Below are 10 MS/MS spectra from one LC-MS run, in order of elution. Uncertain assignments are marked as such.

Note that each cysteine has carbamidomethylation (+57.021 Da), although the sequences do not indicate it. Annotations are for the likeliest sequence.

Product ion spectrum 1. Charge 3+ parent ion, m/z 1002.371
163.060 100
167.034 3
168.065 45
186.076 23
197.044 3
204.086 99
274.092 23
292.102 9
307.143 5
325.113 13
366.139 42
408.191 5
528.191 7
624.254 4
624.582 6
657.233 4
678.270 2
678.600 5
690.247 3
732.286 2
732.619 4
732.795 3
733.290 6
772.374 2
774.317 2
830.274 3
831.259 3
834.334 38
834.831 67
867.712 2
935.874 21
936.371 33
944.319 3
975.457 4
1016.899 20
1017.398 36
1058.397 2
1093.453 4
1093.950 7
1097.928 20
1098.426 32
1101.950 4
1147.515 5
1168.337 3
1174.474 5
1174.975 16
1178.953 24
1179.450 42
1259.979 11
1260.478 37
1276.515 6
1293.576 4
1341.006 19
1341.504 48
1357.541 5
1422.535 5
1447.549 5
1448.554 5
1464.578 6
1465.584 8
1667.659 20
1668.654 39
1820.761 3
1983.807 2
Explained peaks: 307.143 (y2), 408.191 (y3), 772.374 (y6), 830.274 (b7), 944.319 (b8), 168.065 (oxonium HexNAc-2H2O), 186.076 (oxonium HexNAc-H2O), 204.086 (oxonium HexNAc), 366.139 (oxonium HexHexNAc), 528.191 (oxonium Hex2HexNAc), 624.254 (Y2+++), 678.270 (Y3+++), 732.286 (Y4+++), 732.795 (Y0++), 834.334 (Y1++), 935.874 (Y2++), 1016.899 (Y3++), 1097.928 (Y4++), 1178.953 (Y5++), 1464.578 (Y0), 1667.659 (Y1), 678.600 (Y3+++ isotope), 732.619 (Y4+++ isotope), 834.831 (Y1++ isotope), 936.371 (Y2++ isotope), 1017.398 (Y3++ isotope), 1098.426 (Y4++ isotope), 1179.450 (Y5++ isotope), 1465.584 (Y0 isotope), 1668.654 (Y1 isotope)
Peptide matches:
* DSCESNHNITCK, glycosylated (about 1541 Da of glycan, composition uncertain) (highly likely)

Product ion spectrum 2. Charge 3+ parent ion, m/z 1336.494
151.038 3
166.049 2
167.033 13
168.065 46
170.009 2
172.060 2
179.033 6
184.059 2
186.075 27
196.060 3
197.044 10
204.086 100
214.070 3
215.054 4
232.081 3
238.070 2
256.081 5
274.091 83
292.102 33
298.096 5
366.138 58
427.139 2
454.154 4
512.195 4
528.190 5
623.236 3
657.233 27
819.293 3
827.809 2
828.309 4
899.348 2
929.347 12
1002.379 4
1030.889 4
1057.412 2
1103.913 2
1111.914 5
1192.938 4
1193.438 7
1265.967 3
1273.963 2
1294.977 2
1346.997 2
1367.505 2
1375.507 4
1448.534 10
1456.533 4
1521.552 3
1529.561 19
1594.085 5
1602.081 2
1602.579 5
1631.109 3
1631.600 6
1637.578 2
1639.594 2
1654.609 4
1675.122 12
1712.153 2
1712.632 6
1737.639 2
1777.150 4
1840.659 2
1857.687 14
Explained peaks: 623.236 (y5), 899.348 (y7), 1057.412 (y9), 298.096 (b2), 427.139 (b3), 214.070 (b3++), 168.065 (oxonium HexNAc-2H2O), 186.075 (oxonium HexNAc-H2O), 204.086 (oxonium HexNAc), 274.091 (oxonium NeuAc-H2O), 292.102 (oxonium NeuAc), 366.138 (oxonium HexHexNAc), 512.195 (oxonium HexHexNAcFuc), 528.190 (oxonium Hex2HexNAc), 657.233 (oxonium HexHexNAcNeuAc), 827.809 (Y0++), 929.347 (Y1++), 1002.379 (Y1+Fuc++), 1030.889 (Y2++), 1103.913 (Y2+Fuc++), 1111.914 (Y3++), 1192.938 (Y4++), 1273.963 (Y5++), 1654.609 (Y0), 1857.687 (Y1), 828.309 (Y0++ isotope), 1193.438 (Y4++ isotope)
Peptide matches:
* CHEGN(+2350.83)GTFECGACR picked at isotope +2 (highly likely)
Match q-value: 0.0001

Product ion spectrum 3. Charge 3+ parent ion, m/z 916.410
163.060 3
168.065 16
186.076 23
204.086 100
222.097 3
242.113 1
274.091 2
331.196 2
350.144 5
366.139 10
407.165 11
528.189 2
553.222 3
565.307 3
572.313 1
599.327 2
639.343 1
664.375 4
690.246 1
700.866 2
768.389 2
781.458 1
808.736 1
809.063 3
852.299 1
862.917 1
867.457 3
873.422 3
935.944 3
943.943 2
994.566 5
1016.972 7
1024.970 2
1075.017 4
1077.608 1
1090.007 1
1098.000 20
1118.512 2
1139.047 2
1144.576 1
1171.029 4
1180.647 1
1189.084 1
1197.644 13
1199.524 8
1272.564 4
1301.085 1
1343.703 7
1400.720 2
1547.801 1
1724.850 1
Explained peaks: 331.196 (y3), 781.458 (y7), 565.307 (b5), 664.375 (b6), 168.065 (oxonium HexNAc-2H2O), 186.076 (oxonium HexNAc-H2O), 204.086 (oxonium HexNAc), 366.139 (oxonium HexHexNAc), 528.189 (oxonium Hex2HexNAc), 599.327 (Y1++), 700.866 (Y2++), 862.917 (Y4++), 943.943 (Y5++), 994.566 (Y0), 1197.644 (Y1), 1343.703 (Y1+Fuc), 1400.720 (Y2), 1724.850 (Y4)
Peptide matches:
* NVTLHVPSK carrying about 1753 Da of N-glycan of unsettled composition (highly likely)

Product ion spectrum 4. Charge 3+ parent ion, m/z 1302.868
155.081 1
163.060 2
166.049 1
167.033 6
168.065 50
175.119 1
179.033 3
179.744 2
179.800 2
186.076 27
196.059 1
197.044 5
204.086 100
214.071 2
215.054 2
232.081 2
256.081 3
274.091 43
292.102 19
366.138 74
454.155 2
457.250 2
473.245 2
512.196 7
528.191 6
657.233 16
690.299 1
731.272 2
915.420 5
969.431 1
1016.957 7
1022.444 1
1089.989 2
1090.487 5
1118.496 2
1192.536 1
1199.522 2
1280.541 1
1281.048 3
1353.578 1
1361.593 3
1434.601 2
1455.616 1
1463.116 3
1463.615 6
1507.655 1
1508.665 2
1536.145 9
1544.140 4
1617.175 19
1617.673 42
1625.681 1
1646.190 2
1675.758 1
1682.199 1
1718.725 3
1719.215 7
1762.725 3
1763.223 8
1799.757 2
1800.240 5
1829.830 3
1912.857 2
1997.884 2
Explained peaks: -
Peptide matches: unidentified

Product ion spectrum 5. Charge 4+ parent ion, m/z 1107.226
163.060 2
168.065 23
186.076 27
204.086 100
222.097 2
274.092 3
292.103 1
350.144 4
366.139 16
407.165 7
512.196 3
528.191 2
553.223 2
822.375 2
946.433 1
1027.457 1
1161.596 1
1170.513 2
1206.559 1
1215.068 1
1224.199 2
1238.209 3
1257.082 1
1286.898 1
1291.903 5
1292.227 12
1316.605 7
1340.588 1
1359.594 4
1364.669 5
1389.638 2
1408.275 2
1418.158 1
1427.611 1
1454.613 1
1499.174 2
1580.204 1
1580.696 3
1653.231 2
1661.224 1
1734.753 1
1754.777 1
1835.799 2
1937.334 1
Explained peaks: -
Peptide matches: unidentified

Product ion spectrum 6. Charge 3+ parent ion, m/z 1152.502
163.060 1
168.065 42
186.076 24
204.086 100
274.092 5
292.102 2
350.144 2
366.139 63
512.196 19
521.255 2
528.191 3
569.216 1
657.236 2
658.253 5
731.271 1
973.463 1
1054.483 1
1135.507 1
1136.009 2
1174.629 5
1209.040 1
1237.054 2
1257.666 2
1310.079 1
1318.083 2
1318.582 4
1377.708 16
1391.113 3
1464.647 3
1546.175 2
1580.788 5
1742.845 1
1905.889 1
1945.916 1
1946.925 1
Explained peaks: -
Peptide matches: no confident match

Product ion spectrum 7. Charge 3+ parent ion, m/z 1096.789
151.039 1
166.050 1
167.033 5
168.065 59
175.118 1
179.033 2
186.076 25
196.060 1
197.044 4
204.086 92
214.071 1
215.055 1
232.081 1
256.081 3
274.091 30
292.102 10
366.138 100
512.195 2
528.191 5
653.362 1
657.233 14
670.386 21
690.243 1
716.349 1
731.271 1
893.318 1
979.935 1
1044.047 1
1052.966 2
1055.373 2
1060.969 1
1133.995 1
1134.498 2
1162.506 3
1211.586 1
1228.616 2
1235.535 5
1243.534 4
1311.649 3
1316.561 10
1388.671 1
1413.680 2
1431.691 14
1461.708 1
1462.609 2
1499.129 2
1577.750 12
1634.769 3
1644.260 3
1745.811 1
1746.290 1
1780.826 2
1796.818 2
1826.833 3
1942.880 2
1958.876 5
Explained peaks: 175.118 (y1), 670.386 (y6), 653.362 (y6-NH3), 168.065 (oxonium HexNAc-2H2O), 186.076 (oxonium HexNAc-H2O), 204.086 (oxonium HexNAc), 274.091 (oxonium NeuAc-H2O), 292.102 (oxonium NeuAc), 366.138 (oxonium HexHexNAc), 512.195 (oxonium HexHexNAcFuc), 528.191 (oxonium Hex2HexNAc), 657.233 (oxonium HexHexNAcNeuAc), 716.349 (Y1++), 979.935 (Y4++), 1060.969 (Y5++), 1228.616 (Y0), 1431.691 (Y1), 1577.750 (Y1+Fuc), 1634.769 (Y2), 1780.826 (Y2+Fuc), 1796.818 (Y3), 1958.876 (Y4)
Peptide matches:
* EN(+2059.73)ISDPTSPLR (highly likely)
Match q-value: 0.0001

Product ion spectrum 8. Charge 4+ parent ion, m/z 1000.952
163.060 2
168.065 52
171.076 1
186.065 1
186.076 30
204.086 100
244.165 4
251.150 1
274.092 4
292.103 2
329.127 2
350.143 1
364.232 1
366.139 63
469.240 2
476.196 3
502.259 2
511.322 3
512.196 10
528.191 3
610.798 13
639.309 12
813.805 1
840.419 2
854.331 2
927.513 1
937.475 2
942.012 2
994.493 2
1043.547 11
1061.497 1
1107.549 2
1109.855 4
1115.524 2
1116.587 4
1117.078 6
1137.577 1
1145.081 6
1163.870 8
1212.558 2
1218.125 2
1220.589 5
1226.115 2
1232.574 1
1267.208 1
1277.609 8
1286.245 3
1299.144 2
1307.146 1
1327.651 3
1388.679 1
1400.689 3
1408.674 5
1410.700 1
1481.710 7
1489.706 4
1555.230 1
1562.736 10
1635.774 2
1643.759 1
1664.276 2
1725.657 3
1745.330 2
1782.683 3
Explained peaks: 244.165 (y2), 511.322 (y5), 927.513 (y9), 251.150 (b2), 364.232 (b3), 168.065 (oxonium HexNAc-2H2O), 186.076 (oxonium HexNAc-H2O), 204.086 (oxonium HexNAc), 366.139 (oxonium HexHexNAc), 512.196 (oxonium HexHexNAcFuc), 528.191 (oxonium Hex2HexNAc), 942.012 (Y0++), 1043.547 (Y1++), 1145.081 (Y2++), 1218.125 (Y2+Fuc++), 1226.115 (Y3++), 1307.146 (Y4++)
Peptide matches:
* LHINHNNLTESVGPLPK carrying about 2118 Da of N-glycan of unsettled composition (highly likely)

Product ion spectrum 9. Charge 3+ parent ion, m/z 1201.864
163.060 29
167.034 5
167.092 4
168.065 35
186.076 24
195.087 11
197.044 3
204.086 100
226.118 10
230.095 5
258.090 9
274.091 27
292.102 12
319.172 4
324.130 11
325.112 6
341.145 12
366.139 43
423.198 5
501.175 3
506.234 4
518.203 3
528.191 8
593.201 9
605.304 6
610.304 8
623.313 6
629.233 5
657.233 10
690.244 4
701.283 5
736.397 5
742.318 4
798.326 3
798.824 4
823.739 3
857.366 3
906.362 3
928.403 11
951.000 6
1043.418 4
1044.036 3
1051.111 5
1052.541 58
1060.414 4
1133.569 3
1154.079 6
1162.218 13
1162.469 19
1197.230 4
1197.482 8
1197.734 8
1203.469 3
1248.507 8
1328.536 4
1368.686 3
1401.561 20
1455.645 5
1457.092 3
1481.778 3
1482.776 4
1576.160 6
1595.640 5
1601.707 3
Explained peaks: 195.087 (b2), 324.130 (b3), 423.198 (b4), 623.313 (b6), 736.397 (b7), 1482.776 (b15), 506.234 (b5-H2O), 605.304 (b6-H2O), 167.092 (a2), 168.065 (oxonium HexNAc-2H2O), 186.076 (oxonium HexNAc-H2O), 204.086 (oxonium HexNAc), 366.139 (oxonium HexHexNAc), 528.191 (oxonium Hex2HexNAc), 823.739 (Y3+++), 951.000 (Y0++), 1052.541 (Y1++), 1154.079 (Y2++)
Peptide matches:
* GHEVTVLTSSASTLVNASK carrying about 1703 Da of N-glycan of unsettled composition (highly likely)

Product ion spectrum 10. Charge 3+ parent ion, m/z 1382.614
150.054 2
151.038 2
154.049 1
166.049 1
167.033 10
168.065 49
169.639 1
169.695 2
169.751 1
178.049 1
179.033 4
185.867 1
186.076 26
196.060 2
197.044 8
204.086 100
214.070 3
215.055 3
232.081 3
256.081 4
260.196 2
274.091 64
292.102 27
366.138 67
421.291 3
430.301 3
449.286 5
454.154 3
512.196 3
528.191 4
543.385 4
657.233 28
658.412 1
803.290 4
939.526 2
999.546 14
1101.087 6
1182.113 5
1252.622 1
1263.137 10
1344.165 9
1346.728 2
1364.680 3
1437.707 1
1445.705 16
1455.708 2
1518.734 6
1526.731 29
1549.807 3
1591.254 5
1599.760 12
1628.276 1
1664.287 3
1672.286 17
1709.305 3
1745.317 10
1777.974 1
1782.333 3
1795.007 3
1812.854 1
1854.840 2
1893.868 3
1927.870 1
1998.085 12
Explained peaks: 260.196 (y2), 430.301 (y4), 543.385 (y5), 658.412 (y6), 1346.728 (y12), 449.286 (b4), 1252.622 (b11), 421.291 (a4), 168.065 (oxonium HexNAc-2H2O), 186.076 (oxonium HexNAc-H2O), 204.086 (oxonium HexNAc), 274.091 (oxonium NeuAc-H2O), 292.102 (oxonium NeuAc), 366.138 (oxonium HexHexNAc), 512.196 (oxonium HexHexNAcFuc), 528.191 (oxonium Hex2HexNAc), 657.233 (oxonium HexHexNAcNeuAc), 999.546 (Y1++), 1101.087 (Y2++), 1182.113 (Y3++), 1263.137 (Y4++), 1344.165 (Y5++), 1795.007 (Y0), 1998.085 (Y1)
Peptide matches:
* VVLHPN(+2350.83)YSQVDIGLIK (highly likely)
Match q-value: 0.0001

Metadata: Peptides were produced with trypsin as the protease. Fragmentation used: HCD.